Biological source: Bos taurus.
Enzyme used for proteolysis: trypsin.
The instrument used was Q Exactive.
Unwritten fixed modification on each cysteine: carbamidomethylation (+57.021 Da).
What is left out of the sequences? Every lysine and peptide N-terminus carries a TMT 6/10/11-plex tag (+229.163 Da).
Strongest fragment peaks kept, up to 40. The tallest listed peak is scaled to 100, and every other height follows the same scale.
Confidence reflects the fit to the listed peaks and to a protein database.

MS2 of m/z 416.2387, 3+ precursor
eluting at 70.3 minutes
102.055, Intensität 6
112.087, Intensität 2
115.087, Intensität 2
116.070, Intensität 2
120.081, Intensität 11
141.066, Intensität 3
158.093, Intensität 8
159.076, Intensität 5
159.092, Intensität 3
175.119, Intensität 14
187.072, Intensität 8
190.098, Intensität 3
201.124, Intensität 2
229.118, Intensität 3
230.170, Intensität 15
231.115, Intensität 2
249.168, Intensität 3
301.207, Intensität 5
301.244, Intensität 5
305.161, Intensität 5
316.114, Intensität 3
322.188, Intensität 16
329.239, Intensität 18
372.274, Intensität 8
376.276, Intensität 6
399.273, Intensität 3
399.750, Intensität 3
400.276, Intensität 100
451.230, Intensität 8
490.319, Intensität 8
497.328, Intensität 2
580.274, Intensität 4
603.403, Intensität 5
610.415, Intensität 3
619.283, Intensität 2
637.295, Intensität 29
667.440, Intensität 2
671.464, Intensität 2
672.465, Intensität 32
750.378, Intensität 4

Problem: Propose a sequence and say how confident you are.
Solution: VAPLGEEFR (firm)

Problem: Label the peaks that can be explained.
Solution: Imm-E 102.055, Imm-R-NH3 112.087, Imm-F 120.081, y1-NH3 158.093, int. GE-CO 159.076, y1 175.119, int. GE 187.072, cleaved tag 230.170, a1 301.244, y2-NH3 305.161, int. GEE 316.114, y2 322.188, b1 329.239, b2 400.276, y3 451.230, b3 497.328, y4 580.274, b4 610.415, y5-H2O 619.283, y5 637.295, b5 667.440, y6 750.378